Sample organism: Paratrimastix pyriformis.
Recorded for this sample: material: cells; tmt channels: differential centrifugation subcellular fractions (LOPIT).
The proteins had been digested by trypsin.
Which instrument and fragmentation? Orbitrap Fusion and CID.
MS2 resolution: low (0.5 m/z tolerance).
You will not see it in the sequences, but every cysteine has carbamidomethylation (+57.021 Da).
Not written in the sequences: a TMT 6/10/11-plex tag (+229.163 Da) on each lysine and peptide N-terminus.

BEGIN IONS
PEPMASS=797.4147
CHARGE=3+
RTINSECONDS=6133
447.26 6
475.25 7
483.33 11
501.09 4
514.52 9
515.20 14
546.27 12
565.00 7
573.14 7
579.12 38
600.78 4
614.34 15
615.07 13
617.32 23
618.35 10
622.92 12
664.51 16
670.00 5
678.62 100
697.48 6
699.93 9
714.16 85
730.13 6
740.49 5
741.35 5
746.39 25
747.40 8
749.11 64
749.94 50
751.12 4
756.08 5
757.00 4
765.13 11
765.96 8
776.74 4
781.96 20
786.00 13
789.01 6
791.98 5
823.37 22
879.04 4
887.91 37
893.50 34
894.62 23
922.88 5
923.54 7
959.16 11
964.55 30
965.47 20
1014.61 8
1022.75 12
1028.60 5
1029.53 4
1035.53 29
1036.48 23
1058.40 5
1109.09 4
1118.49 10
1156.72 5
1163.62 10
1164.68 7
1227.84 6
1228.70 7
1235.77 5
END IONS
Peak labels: [(678.62, "b10²⁺"), (714.16, "b11²⁺"), (749.11, "b12²⁺"), (579.12, "b8²⁺"), (887.91, "b14²⁺"), (893.50, "y8"), (964.55, "y9"), (1035.53, "y10"), (746.39, "y7"), (617.32, "y6"), (894.62, "y8 M+1"), (1036.48, "y10 M+1"), (823.37, "b13²⁺"), (965.47, "y9 M+1"), (781.96, "y15²⁺"), (614.34, "b9²⁺"), (546.27, "y5"), (1022.75, "b17²⁺"), (1163.62, "y11"), (618.35, "y6 M+1"), (747.40, "y7 M+1"), (1164.68, "y11 M+1"), (475.25, "y4"), (447.26, "y8²⁺"), (1156.72, "b8"), (1028.60, "b7"), (1029.53, "b7 M+1")]
First choice: LREEAAEQAQAAFEAAQATR
Probability: 99%
Other candidates: none in contention
PTMs: only the fixed ones
Molecular formula: C98[13C]4H165N30[15N]O35
Monoisotopic mass: 2389.2189 Da
Share of listed intensity explained: 68%
Cleavages seen: 12 of 19
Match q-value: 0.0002
Protein: WW domain-binding protein 4 (PAPYR_11147, A0ABQ8U4D9)
Position in protein: 204-223
Residues the ladder does not order: L1-A5, A6-E7, A18-R20